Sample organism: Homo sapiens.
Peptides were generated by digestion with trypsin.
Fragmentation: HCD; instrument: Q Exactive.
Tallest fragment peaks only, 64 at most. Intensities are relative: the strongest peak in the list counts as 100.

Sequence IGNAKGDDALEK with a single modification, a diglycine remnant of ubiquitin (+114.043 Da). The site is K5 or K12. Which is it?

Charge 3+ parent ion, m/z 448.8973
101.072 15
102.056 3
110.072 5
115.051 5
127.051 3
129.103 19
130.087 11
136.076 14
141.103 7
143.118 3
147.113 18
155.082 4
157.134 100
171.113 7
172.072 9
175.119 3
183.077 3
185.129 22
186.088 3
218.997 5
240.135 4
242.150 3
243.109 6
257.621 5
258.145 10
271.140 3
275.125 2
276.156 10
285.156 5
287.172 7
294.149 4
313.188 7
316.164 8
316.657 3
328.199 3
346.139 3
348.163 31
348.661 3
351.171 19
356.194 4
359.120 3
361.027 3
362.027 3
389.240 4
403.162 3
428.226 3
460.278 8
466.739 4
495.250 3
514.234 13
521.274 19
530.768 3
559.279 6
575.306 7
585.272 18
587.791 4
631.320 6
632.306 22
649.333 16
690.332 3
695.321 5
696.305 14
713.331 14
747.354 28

Answer: K5 (IGNAK(gg)GDDALEK). A modification at K5 accounts for y1 at 147.113, y2 at 276.156 and y7 at 747.354, whereas one at K12 does not.

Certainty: 99%
Assignments: y1 147.113, y2 276.156, y3 389.240, y4 460.278, y5 575.306, y6 690.332, y7 747.354, y8^2 495.250, y9^2 530.768, y10^2 587.791, b2 171.113, b3 285.156, b4 356.194, y1-H2O 129.103, y1-NH3 130.087, y2-H2O 258.145, a2 143.118, a4 328.199, internal GNA 243.109, internal GDDA 359.120, internal NAK(gg) 428.226, imm E 102.056